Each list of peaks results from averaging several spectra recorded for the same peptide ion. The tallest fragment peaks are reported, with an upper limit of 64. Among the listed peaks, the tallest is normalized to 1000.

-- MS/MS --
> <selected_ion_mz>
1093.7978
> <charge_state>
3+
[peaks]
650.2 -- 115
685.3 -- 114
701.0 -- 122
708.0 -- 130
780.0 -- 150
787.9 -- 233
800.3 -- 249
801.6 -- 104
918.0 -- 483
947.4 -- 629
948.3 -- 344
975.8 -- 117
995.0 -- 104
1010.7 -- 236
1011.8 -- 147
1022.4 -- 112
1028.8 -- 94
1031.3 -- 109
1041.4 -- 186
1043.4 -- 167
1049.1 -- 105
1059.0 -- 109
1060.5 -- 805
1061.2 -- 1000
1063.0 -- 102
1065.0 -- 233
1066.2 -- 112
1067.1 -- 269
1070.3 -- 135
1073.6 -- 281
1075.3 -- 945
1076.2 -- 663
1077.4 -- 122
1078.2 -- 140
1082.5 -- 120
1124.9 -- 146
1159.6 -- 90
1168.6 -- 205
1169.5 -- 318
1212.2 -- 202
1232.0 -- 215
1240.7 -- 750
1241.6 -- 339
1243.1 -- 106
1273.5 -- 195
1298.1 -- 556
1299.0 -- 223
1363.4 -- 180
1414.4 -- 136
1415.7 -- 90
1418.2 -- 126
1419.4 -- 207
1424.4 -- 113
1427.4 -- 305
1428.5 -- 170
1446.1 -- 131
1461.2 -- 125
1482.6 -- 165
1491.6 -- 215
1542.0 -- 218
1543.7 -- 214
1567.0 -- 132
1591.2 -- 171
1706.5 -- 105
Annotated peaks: [(1061.2, "y29+++"), (1075.3, "y19++ or y10+"), (1240.7, "y23++"), (947.4, "y9+"), (1298.1, "y24++"), (918.0, "y16++"), (948.3, "y9+ isotope"), (1427.4, "y26++"), (800.3, "b7+"), (787.9, "y14++"), (1542.0, "y28++"), (1491.6, "y27++"), (1168.6, "y21++"), (1212.2, "y22++"), (1124.9, "y20++"), (1567.0, "b29++"), (708.0, "y13++"), (975.8, "y17++"), (650.2, "y6+"), (685.3, "b6+"), (1031.3, "b10+"), (995.0, "y27+++")]
Top candidate: VPTEEEDGSSVEADMEC[Carbamidomethyl]PNQKPAESSDVDK
Estimated confidence: 0.99
Alternatives: n/a
Elemental formula: C131H207N35O59S2
Matched intensity: 48%
Protein's organism: Rattus norvegicus

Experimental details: Taxonomy: Rattus norvegicus. Spectra were acquired by CID fragmentation. Fragment masses are of low resolution, good to about 0.5 m/z.